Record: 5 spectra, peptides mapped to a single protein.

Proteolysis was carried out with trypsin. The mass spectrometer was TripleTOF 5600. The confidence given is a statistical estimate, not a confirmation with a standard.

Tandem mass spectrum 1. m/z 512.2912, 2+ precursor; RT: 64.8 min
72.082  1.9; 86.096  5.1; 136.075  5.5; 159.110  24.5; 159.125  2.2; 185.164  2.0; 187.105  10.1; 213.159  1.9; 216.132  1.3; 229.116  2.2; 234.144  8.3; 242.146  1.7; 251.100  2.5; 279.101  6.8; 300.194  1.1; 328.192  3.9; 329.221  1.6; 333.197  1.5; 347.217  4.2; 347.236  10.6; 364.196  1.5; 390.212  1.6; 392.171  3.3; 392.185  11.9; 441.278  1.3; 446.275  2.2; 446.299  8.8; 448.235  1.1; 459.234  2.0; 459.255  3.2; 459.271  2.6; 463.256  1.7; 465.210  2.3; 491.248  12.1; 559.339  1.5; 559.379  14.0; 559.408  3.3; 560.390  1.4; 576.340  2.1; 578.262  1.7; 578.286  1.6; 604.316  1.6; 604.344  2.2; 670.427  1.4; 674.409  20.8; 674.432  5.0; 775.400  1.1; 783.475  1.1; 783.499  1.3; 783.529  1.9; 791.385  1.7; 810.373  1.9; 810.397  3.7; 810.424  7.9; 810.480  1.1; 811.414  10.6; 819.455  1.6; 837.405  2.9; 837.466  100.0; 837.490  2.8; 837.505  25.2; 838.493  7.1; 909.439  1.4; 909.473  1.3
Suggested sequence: SVYDIVLSK (99%)
Fragment annotation:
72.082  1.9 immonium V; 86.096  5.1 immonium L/I; 136.075  5.5 immonium Y; 159.110  24.5 a2; 159.125  2.2 none; 185.164  2.0 internal-IV-CO; 187.105  10.1 b2; 213.159  1.9 internal-IV; 216.132  1.3 y2-H2O; 229.116  2.2 internal-DI; 234.144  8.3 y2; 242.146  1.7 none; 251.100  2.5 internal-YD-CO; 279.101  6.8 internal-YD; 300.194  1.1 internal-VLS; 328.192  3.9 internal-DIV; 329.221  1.6 y3-H2O; 333.197  1.5 none; 347.217  4.2 none; 347.236  10.6 y3; 364.196  1.5 none; 390.212  1.6 none; 392.171  3.3 none; 392.185  11.9 internal-YDI; 441.278  1.3 internal-DIVL; 446.275  2.2 none; 446.299  8.8 y4; 448.235  1.1 none; 459.234  2.0 none; 459.255  3.2 none; 459.271  2.6 none; 463.256  1.7 none; 465.210  2.3 b4; 491.248  12.1 internal-VYDI; 559.339  1.5 none; 559.379  14.0 y5; 559.408  3.3 none; 560.390  1.4 y5 M+1; 576.340  2.1 none; 578.262  1.7 none; 578.286  1.6 b5; 604.316  1.6 none; 604.344  2.2 none; 670.427  1.4 none; 674.409  20.8 y6; 674.432  5.0 none; 775.400  1.1 none; 783.475  1.1 none; 783.499  1.3 none; 783.529  1.9 none; 791.385  1.7 none; 810.373  1.9 none; 810.397  3.7 none; 810.424  7.9 none; 810.480  1.1 none; 811.414  10.6 none; 819.455  1.6 y7-H2O; 837.405  2.9 none; 837.466  100.0 y7; 837.490  2.8 none; 837.505  25.2 none; 838.493  7.1 none; 909.439  1.4 none; 909.473  1.3 none

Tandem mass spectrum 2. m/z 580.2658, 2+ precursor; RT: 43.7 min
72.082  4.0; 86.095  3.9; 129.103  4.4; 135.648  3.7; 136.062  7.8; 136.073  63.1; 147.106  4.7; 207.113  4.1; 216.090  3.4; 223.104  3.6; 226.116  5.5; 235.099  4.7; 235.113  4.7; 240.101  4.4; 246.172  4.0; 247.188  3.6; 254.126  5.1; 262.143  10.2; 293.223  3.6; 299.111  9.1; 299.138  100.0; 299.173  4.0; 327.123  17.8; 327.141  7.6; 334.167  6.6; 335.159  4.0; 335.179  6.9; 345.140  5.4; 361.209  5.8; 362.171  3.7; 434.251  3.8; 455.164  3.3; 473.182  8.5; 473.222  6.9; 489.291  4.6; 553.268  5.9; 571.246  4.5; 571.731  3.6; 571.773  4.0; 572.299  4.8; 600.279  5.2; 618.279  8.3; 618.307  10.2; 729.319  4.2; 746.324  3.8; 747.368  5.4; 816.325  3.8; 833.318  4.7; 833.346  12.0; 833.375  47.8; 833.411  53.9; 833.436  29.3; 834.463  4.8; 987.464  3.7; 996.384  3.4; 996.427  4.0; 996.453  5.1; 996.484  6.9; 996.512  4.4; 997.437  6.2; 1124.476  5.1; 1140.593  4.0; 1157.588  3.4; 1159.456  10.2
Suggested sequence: YYSQEQVDK (99%)
Fragment annotation:
72.082  4.0 immonium V; 86.095  3.9 none; 129.103  4.4 y1-H2O; 135.648  3.7 none; 136.062  7.8 none; 136.073  63.1 immonium Y; 147.106  4.7 none; 207.113  4.1 none; 216.090  3.4 none; 223.104  3.6 none; 226.116  5.5 none; 235.099  4.7 none; 235.113  4.7 none; 240.101  4.4 none; 246.172  4.0 none; 247.188  3.6 none; 254.126  5.1 none; 262.143  10.2 y2; 293.223  3.6 none; 299.111  9.1 none; 299.138  100.0 a2; 299.173  4.0 none; 327.123  17.8 none; 327.141  7.6 b2; 334.167  6.6 none; 335.159  4.0 none; 335.179  6.9 none; 345.140  5.4 internal-SQE; 361.209  5.8 y3; 362.171  3.7 none; 434.251  3.8 none; 455.164  3.3 none; 473.182  8.5 none; 473.222  6.9 none; 489.291  4.6 none; 553.268  5.9 none; 571.246  4.5 parent-H2O²⁺; 571.731  3.6 none; 571.773  4.0 parent-NH3²⁺; 572.299  4.8 none; 600.279  5.2 y5-H2O; 618.279  8.3 none; 618.307  10.2 y5; 729.319  4.2 y6-NH3; 746.324  3.8 none; 747.368  5.4 none; 816.325  3.8 none; 833.318  4.7 none; 833.346  12.0 none; 833.375  47.8 none; 833.411  53.9 y7; 833.436  29.3 none; 834.463  4.8 none; 987.464  3.7 none; 996.384  3.4 b8-NH3; 996.427  4.0 none; 996.453  5.1 y8; 996.484  6.9 none; 996.512  4.4 none; 997.437  6.2 none; 1124.476  5.1 none; 1140.593  4.0 none; 1157.588  3.4 none; 1159.456  10.2 none

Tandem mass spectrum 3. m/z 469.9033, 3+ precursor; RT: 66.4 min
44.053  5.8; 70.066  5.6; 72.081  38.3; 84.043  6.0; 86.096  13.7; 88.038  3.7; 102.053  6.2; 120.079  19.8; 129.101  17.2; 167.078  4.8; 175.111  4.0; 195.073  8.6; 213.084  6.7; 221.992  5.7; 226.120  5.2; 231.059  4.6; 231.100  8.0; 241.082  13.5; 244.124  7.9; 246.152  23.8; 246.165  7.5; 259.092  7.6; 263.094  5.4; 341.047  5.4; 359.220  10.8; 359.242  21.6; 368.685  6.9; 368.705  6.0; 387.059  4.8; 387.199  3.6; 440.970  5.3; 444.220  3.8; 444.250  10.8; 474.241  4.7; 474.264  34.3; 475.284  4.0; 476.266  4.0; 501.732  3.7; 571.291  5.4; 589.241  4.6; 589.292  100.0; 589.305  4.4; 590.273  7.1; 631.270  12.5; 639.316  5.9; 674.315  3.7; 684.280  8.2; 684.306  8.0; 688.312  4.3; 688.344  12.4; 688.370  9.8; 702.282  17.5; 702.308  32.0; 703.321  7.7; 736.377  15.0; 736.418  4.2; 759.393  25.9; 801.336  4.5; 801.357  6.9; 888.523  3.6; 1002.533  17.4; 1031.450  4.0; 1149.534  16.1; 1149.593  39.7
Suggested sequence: EEFDKAVDDLAR (99%)
Fragment annotation:
44.053  5.8 none; 70.066  5.6 none; 72.081  38.3 immonium V; 84.043  6.0 immonium E-H2O; 86.096  13.7 immonium L/I; 88.038  3.7 immonium D; 102.053  6.2 a1; 120.079  19.8 immonium F; 129.101  17.2 none; 167.078  4.8 none; 175.111  4.0 none; 195.073  8.6 none; 213.084  6.7 none; 221.992  5.7 none; 226.120  5.2 none; 231.059  4.6 internal-DD; 231.100  8.0 a2; 241.082  13.5 b2-H2O; 244.124  7.9 none; 246.152  23.8 y2; 246.165  7.5 none; 259.092  7.6 b2; 263.094  5.4 none; 341.047  5.4 none; 359.220  10.8 none; 359.242  21.6 y3; 368.685  6.9 none; 368.705  6.0 none; 387.059  4.8 none; 387.199  3.6 none; 440.970  5.3 none; 444.220  3.8 none; 444.250  10.8 y8²⁺; 474.241  4.7 none; 474.264  34.3 y4; 475.284  4.0 none; 476.266  4.0 none; 501.732  3.7 none; 571.291  5.4 y5-H2O; 589.241  4.6 none; 589.292  100.0 y5; 589.305  4.4 none; 590.273  7.1 none; 631.270  12.5 b5-H2O; 639.316  5.9 none; 674.315  3.7 none; 684.280  8.2 none; 684.306  8.0 none; 688.312  4.3 none; 688.344  12.4 none; 688.370  9.8 y6; 702.282  17.5 none; 702.308  32.0 b6-H2O; 703.321  7.7 b6-H2O M+1; 736.377  15.0 none; 736.418  4.2 none; 759.393  25.9 y7; 801.336  4.5 none; 801.357  6.9 b7-H2O; 888.523  3.6 none; 1002.533  17.4 y9; 1031.450  4.0 b9-H2O; 1149.534  16.1 none; 1149.593  39.7 y10

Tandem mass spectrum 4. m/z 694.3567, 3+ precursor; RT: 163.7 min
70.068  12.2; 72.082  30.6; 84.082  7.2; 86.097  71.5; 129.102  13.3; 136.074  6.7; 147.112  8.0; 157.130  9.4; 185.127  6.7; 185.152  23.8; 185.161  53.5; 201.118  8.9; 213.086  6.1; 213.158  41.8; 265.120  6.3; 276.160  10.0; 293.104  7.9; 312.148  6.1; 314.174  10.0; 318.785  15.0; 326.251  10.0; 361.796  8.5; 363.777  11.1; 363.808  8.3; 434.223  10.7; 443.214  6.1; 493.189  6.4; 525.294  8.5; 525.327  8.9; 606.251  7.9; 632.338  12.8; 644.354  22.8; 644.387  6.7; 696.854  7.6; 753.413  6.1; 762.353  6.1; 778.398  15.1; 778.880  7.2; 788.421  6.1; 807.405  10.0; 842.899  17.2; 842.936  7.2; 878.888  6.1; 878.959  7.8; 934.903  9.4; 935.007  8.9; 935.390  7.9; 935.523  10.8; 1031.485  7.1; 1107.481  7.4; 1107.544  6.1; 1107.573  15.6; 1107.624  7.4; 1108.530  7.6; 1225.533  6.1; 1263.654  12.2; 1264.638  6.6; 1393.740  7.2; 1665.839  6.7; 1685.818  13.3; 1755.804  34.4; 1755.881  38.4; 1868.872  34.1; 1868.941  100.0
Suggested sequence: VIIAEYEGVGDKYPLSAEK (99%)
Fragment annotation:
70.068  12.2 immonium P; 72.082  30.6 immonium V; 84.082  7.2 immonium K-NH3; 86.097  71.5 immonium L/I; 129.102  13.3 y1-H2O; 136.074  6.7 immonium Y; 147.112  8.0 y1; 157.130  9.4 none; 185.127  6.7 internal-IA; 185.152  23.8 none; 185.161  53.5 a2; 201.118  8.9 none; 213.086  6.1 none; 213.158  41.8 b2; 265.120  6.3 none; 276.160  10.0 y2; 293.104  7.9 none; 312.148  6.1 none; 314.174  10.0 y6-NH3²⁺; 318.785  15.0 none; 326.251  10.0 b3; 361.796  8.5 none; 363.777  11.1 none; 363.808  8.3 none; 434.223  10.7 y4; 443.214  6.1 none; 493.189  6.4 internal-AEYE; 525.294  8.5 none; 525.327  8.9 none; 606.251  7.9 none; 632.338  12.8 y12²⁺; 644.354  22.8 y6; 644.387  6.7 none; 696.854  7.6 y13²⁺; 753.413  6.1 none; 762.353  6.1 none; 778.398  15.1 y14²⁺; 778.880  7.2 none; 788.421  6.1 none; 807.405  10.0 y7; 842.899  17.2 y15²⁺; 842.936  7.2 none; 878.888  6.1 none; 878.959  7.8 none; 934.903  9.4 none; 935.007  8.9 none; 935.390  7.9 none; 935.523  10.8 y8; 1031.485  7.1 none; 1107.481  7.4 none; 1107.544  6.1 none; 1107.573  15.6 y10; 1107.624  7.4 none; 1108.530  7.6 none; 1225.533  6.1 none; 1263.654  12.2 y12; 1264.638  6.6 y12 M+1; 1393.740  7.2 none; 1665.839  6.7 none; 1685.818  13.3 none; 1755.804  34.4 none; 1755.881  38.4 y16; 1868.872  34.1 none; 1868.941  100.0 y17

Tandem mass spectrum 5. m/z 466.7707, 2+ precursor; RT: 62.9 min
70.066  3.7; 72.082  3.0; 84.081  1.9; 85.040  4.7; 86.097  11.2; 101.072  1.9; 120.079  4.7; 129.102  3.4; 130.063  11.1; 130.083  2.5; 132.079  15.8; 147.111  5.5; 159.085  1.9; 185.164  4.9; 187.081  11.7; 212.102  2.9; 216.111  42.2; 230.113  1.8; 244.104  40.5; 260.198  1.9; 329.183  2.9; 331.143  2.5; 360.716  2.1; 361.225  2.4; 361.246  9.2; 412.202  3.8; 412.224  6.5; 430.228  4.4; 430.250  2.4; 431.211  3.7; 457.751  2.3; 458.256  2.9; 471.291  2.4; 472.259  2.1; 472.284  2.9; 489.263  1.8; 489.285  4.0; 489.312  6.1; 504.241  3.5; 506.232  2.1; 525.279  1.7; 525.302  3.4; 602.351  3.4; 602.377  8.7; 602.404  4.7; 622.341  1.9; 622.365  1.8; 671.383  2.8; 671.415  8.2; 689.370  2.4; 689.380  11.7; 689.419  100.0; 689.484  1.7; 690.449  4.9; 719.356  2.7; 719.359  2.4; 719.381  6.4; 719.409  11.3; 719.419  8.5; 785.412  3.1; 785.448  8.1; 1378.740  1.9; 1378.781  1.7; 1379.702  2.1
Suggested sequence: GWSLQTIK (99%)
Fragment annotation:
70.066  3.7 none; 72.082  3.0 none; 84.081  1.9 immonium K-NH3; 85.040  4.7 none; 86.097  11.2 immonium L/I; 101.072  1.9 immonium Q; 120.079  4.7 none; 129.102  3.4 y1-H2O; 130.063  11.1 none; 130.083  2.5 y1-NH3; 132.079  15.8 none; 147.111  5.5 y1; 159.085  1.9 none; 185.164  4.9 none; 187.081  11.7 none; 212.102  2.9 internal-QT-H2O; 216.111  42.2 a2; 230.113  1.8 internal-QT; 244.104  40.5 b2; 260.198  1.9 y2; 329.183  2.9 internal-SLQ; 331.143  2.5 b3; 360.716  2.1 none; 361.225  2.4 none; 361.246  9.2 y3; 412.202  3.8 none; 412.224  6.5 none; 430.228  4.4 internal-SLQT; 430.250  2.4 none; 431.211  3.7 none; 457.751  2.3 parent-H2O²⁺; 458.256  2.9 parent-NH3²⁺; 471.291  2.4 y4-H2O; 472.259  2.1 none; 472.284  2.9 y4-NH3; 489.263  1.8 none; 489.285  4.0 none; 489.312  6.1 y4; 504.241  3.5 none; 506.232  2.1 none; 525.279  1.7 none; 525.302  3.4 none; 602.351  3.4 none; 602.377  8.7 y5; 602.404  4.7 none; 622.341  1.9 none; 622.365  1.8 none; 671.383  2.8 none; 671.415  8.2 y6-H2O; 689.370  2.4 none; 689.380  11.7 none; 689.419  100.0 y6; 689.484  1.7 none; 690.449  4.9 none; 719.356  2.7 none; 719.359  2.4 none; 719.381  6.4 none; 719.409  11.3 none; 719.419  8.5 none; 785.412  3.1 none; 785.448  8.1 none; 1378.740  1.9 none; 1378.781  1.7 none; 1379.702  2.1 none

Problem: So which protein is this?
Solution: Aldehyde-alcohol dehydrogenase (Lreu_0321, A5VIB7, Limosilactobacillus reuteri).

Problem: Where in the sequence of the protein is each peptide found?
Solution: YYSQEQVDK (43-51), SVYDIVLSK (248-256), VIIAEYEGVGDKYPLSAEK (338-356), GWSLQTIK (687-694), EEFDKAVDDLAR (831-842).

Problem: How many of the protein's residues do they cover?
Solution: 6% (57 of 878 residues).